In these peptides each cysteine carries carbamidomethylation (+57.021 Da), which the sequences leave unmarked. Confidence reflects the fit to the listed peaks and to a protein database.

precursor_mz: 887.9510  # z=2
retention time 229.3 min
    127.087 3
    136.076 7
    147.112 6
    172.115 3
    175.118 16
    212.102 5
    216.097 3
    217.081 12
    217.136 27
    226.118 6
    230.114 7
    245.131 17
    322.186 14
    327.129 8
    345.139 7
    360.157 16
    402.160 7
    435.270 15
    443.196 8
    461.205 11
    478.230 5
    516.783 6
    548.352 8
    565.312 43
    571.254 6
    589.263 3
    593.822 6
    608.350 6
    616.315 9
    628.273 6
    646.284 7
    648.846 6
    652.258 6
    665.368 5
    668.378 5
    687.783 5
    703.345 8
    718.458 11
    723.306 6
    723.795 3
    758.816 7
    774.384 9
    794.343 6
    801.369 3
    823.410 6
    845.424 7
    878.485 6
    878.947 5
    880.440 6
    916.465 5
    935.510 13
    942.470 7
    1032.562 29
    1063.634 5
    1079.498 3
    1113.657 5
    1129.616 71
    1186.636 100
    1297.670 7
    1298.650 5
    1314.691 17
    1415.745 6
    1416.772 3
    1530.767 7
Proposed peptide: MLDTQGPPGCGLLLFR, very high
Modifications: only the fixed ones
Chemical formula: C78H127N21O22S2
Calculated monoisotopic mass: 1773.8906 Da
Cleavages seen: 13 of 15
From protein: TATA box-binding protein-associated factor RNA polymerase I subunit C (TAF1C, Q15572)
Residues: 410-425
Protein's organism: Homo sapiens
Peak annotations: y1 at 175.118 | internal-TQ-H2O at 212.102 | internal-DT at 217.081 | a2 at 217.136 | internal-TQ at 230.114 | b2 at 245.131 | y2 at 322.186 | internal-DTQ-H2O at 327.129 | internal-DTQ at 345.139 | b3 at 360.157 | internal-DTQG at 402.160 | y3 at 435.270 | b4-H2O at 443.196 | b4 at 461.205 | y9²⁺ at 516.783 | y4 at 548.352 | y10²⁺ at 565.312 | b5-H2O at 571.254 | b5 at 589.263 | y11²⁺ at 593.822 | b6-H2O at 628.273 | b6 at 646.284 | y6 at 718.458 | y7 at 878.485 | prec-H2O²⁺ at 878.947 | y8 at 935.510 | y9 at 1032.562 | y10 at 1129.616 | y11 at 1186.636 | y12-NH3 at 1297.670 | y12 at 1314.691 | y13 at 1415.745 | y14 at 1530.767

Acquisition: Sample: Homo sapiens. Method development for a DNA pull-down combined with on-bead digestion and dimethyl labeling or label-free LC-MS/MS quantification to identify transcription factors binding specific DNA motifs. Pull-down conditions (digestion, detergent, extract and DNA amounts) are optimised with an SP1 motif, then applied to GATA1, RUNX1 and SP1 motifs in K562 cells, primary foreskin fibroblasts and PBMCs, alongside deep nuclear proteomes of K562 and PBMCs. Sample conditions: strain: K562; treatment: none (nuclear proteome); extract: nuclear extract, FASP digest; method: label-free, SAX fractionation; fraction: SAX pH 8. Enzymatic digestion was performed using trypsin. Fragmentation was carried out by HCD.